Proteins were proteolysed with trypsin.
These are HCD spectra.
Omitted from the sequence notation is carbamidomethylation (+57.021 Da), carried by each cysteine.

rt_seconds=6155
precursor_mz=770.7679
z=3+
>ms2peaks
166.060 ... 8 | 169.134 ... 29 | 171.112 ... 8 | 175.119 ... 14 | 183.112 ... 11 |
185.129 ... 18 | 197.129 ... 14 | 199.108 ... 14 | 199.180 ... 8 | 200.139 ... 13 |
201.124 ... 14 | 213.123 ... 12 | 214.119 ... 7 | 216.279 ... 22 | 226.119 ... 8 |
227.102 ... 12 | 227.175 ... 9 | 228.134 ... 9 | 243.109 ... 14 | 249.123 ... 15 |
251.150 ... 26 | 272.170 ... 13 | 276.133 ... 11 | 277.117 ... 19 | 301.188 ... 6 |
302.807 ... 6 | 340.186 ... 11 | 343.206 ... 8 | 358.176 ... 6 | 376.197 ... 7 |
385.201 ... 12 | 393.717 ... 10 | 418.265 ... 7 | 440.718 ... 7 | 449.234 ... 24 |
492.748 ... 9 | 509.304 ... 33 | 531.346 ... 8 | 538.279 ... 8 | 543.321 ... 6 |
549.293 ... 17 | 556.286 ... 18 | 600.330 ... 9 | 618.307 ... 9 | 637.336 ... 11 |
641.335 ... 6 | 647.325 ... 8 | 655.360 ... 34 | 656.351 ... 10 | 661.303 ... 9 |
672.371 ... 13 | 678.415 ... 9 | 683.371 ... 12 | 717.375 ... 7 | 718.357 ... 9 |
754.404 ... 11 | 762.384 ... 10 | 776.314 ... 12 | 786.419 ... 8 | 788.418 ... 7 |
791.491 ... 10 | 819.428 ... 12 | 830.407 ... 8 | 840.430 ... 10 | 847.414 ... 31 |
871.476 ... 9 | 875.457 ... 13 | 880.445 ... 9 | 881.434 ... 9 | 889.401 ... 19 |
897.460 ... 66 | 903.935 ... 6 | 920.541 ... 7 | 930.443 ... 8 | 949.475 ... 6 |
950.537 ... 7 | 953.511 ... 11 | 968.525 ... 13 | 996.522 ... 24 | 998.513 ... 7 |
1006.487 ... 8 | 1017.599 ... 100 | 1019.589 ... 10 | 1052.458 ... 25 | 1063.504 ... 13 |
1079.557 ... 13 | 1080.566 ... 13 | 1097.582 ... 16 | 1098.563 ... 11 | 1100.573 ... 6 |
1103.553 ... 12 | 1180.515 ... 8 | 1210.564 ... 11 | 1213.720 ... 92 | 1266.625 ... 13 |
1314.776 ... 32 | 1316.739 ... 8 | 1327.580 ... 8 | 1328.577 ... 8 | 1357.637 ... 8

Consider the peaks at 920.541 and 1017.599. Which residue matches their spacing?
The gap is 97.058, which matches proline (P), residue mass 97.053.

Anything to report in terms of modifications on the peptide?
Modifications to report: none.

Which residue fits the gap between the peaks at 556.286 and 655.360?
A difference of 99.074 is observed; it matches valine (V), residue mass 99.068.

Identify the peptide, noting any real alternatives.
IHGFTVNQVTPVPELFLTAVK, confident, 99%

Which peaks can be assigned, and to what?
418.265 y4
531.346 y5
678.415 y6
791.491 y7
920.541 y8
1017.599 y9
509.304 y9++
1213.720 y11
1314.776 y12
251.150 b2
556.286 b5
655.360 b6
385.201 b7++
897.460 b8
449.234 b8++
996.522 b9
1097.582 b10
549.293 b10++
201.124 y4-NH3++
538.279 b5-H2O
637.336 b6-H2O
376.197 b7-H2O++
880.445 b8-NH3
440.718 b8-NH3++
1079.557 b10-H2O
1080.566 b10-NH3
968.525 a9
169.134 int. PV-CO
171.112 int. AV
197.129 int. PV
199.108 int. TP
200.139 int. QV-CO
214.119 int. VN
227.102 int. PE
228.134 int. QV
243.109 int. NQ
249.123 int. FT
340.186 int. PEL

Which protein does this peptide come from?
Presequence protease, mitochondrial (Pitrm1, Q8K411), residues 46 to 66.

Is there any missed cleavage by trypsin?
Count: 0.

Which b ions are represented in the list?
b2, b5, b6, b7, b8, b9 and b10.